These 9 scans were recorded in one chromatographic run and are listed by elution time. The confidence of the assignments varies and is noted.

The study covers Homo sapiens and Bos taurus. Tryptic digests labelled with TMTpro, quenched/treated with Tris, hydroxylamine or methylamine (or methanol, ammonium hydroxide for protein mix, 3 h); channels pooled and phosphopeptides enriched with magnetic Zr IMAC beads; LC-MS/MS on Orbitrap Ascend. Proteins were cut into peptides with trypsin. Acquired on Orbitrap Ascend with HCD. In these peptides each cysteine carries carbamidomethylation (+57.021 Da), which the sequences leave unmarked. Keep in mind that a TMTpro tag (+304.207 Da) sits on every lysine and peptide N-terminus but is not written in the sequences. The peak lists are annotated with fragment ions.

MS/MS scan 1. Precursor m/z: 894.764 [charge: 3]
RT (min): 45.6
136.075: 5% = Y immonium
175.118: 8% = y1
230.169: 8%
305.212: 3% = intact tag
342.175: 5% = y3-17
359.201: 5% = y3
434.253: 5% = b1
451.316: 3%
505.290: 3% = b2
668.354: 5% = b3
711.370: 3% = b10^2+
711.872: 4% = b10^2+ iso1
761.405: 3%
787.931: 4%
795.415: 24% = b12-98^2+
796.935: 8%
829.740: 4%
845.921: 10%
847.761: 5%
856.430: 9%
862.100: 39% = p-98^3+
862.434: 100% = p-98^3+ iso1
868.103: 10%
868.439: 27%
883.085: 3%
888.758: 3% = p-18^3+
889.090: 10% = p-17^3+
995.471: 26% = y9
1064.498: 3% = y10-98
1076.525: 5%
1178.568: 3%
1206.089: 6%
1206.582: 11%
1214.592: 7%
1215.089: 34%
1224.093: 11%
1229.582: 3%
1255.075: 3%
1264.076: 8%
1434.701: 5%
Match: EAYVNANQARVS(ph)PSTSYTPSR
Estimated confidence: 90%
Modified residues: phosphorylation on S12
Share of listed intensity explained: 57%
Residues the ladder does not order: V4-R10, V11-S12, P13-T18, P19-S20

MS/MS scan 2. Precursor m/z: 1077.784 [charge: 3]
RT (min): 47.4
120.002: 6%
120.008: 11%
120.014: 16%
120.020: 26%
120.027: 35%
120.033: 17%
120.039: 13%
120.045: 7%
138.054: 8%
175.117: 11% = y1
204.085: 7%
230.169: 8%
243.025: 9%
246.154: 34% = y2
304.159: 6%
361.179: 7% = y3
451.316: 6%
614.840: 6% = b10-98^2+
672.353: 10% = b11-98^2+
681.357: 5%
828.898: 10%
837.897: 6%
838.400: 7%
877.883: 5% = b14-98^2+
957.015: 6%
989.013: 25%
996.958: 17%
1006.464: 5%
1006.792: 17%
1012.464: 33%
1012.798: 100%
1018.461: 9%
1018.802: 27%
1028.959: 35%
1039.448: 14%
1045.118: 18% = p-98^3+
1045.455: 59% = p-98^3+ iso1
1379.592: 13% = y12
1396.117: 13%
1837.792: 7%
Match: RGAASQARGS(ph)DS(ph)EDGEFEIQAEDDAR
Estimated confidence: 30%
Other possibilities: RGAAS(ph)QARGSDS(ph)EDGEFEIQAEDDAR (prob. 30%); something else (prob. 40%)

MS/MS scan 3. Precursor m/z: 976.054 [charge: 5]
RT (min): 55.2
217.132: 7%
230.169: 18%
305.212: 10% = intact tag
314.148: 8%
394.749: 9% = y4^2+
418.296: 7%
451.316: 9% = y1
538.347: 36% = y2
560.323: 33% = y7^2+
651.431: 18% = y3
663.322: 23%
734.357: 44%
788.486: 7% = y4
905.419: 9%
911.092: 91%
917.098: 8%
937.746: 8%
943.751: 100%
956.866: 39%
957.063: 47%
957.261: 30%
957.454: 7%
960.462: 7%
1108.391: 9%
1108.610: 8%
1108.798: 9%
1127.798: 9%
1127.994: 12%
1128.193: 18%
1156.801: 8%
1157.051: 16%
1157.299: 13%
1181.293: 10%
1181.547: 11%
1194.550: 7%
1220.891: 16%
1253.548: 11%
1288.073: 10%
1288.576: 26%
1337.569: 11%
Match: KAEQGS(ph)EEEGEGEEEEEEGGESKADDPYAHLSK
Estimated confidence: 35%
Other possibilities: KAEQGSEEEGEGEEEEEEGGES(ph)KADDPYAHLSK (prob. 25%); something else (prob. 40%)

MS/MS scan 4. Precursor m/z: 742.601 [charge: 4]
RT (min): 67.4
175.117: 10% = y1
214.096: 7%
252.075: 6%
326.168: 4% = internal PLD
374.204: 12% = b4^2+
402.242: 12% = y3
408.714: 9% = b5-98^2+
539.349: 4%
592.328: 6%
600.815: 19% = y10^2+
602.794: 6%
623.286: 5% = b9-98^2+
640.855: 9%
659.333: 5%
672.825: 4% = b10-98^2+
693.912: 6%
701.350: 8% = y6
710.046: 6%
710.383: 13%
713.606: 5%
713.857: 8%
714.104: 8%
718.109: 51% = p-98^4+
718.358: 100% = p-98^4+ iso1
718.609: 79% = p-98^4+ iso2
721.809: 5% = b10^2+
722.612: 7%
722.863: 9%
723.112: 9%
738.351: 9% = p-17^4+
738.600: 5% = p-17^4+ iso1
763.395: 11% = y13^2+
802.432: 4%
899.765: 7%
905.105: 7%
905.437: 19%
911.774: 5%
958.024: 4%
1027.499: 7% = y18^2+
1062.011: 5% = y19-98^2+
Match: GRNDS(ph)GEENVPLDLTREPSDNLR
Estimated confidence: 90%
Modified residues: phosphorylation on S5
Share of listed intensity explained: 69%
Residues the ladder does not order: G1-D4, G6-V10, P11-D13, L14-E17, P18-D20, N21-L22

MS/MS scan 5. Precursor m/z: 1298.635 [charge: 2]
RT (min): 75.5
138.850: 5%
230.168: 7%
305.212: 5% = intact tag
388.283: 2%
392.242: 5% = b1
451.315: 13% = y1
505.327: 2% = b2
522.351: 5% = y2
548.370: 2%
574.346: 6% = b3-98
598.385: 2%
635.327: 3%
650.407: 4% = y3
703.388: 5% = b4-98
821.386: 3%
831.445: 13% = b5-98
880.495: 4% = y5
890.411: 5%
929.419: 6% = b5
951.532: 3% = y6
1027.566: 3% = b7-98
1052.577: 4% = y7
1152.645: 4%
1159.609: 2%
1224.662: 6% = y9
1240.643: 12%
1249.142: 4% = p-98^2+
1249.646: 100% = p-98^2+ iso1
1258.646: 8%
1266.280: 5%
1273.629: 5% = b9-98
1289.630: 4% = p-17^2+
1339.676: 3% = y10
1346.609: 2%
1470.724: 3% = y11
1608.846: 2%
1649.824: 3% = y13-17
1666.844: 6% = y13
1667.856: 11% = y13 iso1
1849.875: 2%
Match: SLS(ph)EQPVMDTATATEQAK as its M+1 isotope
Estimated confidence: 90%
Modified residues: phosphorylation on S3
Share of listed intensity explained: 77%
Residues the ladder does not order: S3-Q5, P6-V7, T10-A11, T14-E15

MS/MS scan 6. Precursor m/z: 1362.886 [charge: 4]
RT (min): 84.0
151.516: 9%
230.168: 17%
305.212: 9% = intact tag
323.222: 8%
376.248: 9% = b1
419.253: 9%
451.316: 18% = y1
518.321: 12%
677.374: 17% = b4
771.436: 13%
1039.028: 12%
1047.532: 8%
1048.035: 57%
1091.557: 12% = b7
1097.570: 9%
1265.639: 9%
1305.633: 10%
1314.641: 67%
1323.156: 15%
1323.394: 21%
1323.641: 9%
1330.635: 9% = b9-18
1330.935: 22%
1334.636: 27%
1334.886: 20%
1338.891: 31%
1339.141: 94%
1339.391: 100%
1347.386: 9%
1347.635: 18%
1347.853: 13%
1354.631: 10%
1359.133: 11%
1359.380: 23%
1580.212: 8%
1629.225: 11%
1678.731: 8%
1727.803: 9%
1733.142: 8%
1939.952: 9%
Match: AVSDWIDEQEKGSS(ph)DHAES(ph)ENVDVPAEDEGKEGAGEQK
Estimated confidence: 20%
Other possibilities: AVSDWIDEQEKGS(ph)SDHAES(ph)ENVDVPAEDEGKEGAGEQK (prob. 20%); AVSDWIDEQEKGS(ph)S(ph)DHAESENVDVPAEDEGKEGAGEQK (prob. 20%); something else (prob. 40%)

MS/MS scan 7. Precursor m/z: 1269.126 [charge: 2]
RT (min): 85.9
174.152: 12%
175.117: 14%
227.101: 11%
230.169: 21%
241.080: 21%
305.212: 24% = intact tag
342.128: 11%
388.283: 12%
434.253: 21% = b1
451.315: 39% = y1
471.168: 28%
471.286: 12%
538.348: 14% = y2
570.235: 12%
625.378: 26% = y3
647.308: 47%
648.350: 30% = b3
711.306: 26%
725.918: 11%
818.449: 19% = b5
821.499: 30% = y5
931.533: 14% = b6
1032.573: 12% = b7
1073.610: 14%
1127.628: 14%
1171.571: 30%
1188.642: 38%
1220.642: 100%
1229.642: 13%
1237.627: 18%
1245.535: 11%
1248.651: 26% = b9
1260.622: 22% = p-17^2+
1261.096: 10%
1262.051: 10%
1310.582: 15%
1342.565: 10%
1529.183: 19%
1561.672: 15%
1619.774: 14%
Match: EVDGLLTSEPM(ox)GS(ph)PVSSK
Estimated confidence: 98%
Modified residues: oxidation on M11 and phosphorylation on S13
Share of listed intensity explained: 33%
Organism: Homo sapiens
Residues the ladder does not order: V2-D3, G4-L5, S8-E9, P10-S13, P14-V15

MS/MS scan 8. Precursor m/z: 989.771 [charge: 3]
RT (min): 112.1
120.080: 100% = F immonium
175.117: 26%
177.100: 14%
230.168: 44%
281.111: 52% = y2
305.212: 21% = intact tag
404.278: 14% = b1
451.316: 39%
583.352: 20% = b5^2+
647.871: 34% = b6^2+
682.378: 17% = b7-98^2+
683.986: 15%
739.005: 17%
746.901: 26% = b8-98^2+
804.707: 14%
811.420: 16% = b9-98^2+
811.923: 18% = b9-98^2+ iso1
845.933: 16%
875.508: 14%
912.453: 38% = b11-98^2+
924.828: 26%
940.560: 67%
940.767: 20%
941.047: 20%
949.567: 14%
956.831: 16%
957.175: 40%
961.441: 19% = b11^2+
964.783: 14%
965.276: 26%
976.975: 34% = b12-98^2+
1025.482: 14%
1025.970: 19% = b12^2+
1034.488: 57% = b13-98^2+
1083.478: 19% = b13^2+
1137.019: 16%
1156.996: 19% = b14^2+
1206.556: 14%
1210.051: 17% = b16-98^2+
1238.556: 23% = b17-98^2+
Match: VEAKEES(ph)EESDEDM(ox)GFGLFD
Estimated confidence: 98%
Modified residues: phosphorylation on S7 and oxidation on M14
Share of listed intensity explained: 54%
Residues the ladder does not order: E2-E5, S7-D11, G15-L18, F19-D20

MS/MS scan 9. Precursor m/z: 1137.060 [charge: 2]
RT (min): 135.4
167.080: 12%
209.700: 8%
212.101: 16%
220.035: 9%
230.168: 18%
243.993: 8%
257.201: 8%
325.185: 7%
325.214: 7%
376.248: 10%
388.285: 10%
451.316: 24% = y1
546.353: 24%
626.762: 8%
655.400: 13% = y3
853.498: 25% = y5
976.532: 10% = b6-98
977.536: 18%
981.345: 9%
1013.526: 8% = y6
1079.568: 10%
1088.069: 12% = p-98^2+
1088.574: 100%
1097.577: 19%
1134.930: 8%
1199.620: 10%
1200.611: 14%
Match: S(ph)IQFVDWCPTGFK
Estimated confidence: 90%
Modified residues: phosphorylation on S1
Share of listed intensity explained: 22%
Residues the ladder does not order: S1-W7, P9-T10, G11-F12